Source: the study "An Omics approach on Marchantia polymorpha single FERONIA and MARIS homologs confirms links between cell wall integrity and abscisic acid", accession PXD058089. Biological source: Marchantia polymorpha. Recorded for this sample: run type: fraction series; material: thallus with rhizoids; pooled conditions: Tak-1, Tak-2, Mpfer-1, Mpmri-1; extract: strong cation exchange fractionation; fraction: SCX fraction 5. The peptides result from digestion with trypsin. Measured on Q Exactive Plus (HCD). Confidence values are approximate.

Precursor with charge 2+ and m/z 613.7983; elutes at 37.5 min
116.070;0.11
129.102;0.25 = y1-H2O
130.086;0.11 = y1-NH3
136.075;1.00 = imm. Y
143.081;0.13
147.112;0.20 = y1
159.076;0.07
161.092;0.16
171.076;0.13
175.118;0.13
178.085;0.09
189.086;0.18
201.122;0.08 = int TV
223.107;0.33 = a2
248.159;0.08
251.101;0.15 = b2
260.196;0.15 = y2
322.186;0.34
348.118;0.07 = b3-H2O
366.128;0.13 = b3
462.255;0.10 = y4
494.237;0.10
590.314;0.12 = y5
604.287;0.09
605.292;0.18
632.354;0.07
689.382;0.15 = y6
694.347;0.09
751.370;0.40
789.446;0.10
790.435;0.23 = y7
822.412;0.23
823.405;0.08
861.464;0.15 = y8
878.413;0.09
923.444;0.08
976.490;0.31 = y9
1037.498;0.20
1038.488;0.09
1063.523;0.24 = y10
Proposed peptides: {"YSDATVQSDIK": "99%"}
Modifications: none
Monoisotopic mass: 1225.5826 Da
Error: -0.5 ppm
Share of listed intensity explained: 54%
Taxon: Marchantia polymorpha
Measured neutral mass: 1225.582 Da